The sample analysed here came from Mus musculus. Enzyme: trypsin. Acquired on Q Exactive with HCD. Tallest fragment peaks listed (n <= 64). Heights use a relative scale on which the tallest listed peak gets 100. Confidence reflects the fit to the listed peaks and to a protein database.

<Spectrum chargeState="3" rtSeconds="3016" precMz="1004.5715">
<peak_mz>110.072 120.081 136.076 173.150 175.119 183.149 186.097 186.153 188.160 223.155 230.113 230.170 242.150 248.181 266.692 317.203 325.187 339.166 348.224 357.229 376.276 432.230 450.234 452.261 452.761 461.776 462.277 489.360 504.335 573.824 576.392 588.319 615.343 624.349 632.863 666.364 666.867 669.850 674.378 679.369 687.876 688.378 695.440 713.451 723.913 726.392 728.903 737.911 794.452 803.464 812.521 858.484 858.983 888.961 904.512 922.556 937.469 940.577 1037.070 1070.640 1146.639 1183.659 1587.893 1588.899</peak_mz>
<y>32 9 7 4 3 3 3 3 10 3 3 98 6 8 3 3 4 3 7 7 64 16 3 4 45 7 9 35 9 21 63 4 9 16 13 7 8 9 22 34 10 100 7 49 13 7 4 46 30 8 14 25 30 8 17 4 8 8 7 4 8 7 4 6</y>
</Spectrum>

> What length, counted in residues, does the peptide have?
20 residues.

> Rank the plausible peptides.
{"[+229.1629]-SDK[+229.1629]DLETQVIQLNEQVHSLK[+229.1629]": "firm"}

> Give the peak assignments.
[(110.072, "H immonium"), (230.113, "int. TQ"), (230.170, "cleaved tag"), (242.150, "int. IQ"), (317.203, "b1"), (348.224, "y4-H2O(2+)"), (357.229, "y4(2+)"), (376.276, "y1"), (432.230, "b2"), (452.761, "b4(2+)"), (462.277, "y6-NH3(2+)"), (489.360, "y2"), (573.824, "b6(2+)"), (576.392, "y3"), (588.319, "int. DK[+229.1629]D"), (615.343, "b7-H2O(2+)"), (624.349, "b7(2+)"), (679.369, "b8-H2O(2+)"), (688.378, "b8(2+)"), (695.440, "y4-H2O"), (713.451, "y4"), (728.903, "b9-H2O(2+)"), (737.911, "b9(2+)"), (794.452, "b10(2+)"), (812.521, "y5"), (858.484, "b11(2+)"), (858.983, "b11(2+) M+1"), (904.512, "b4"), (940.577, "y6"), (1146.639, "b6"), (1183.659, "y8"), (1587.893, "b10"), (1588.899, "b10 M+1")]

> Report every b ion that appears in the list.
b1, b2, b4, b6, b7, b8, b9, b10 and b11.

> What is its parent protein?
Microtubule-associated protein RP/EB family member 2 (Mapre2, Q8R001), residues 235 to 254.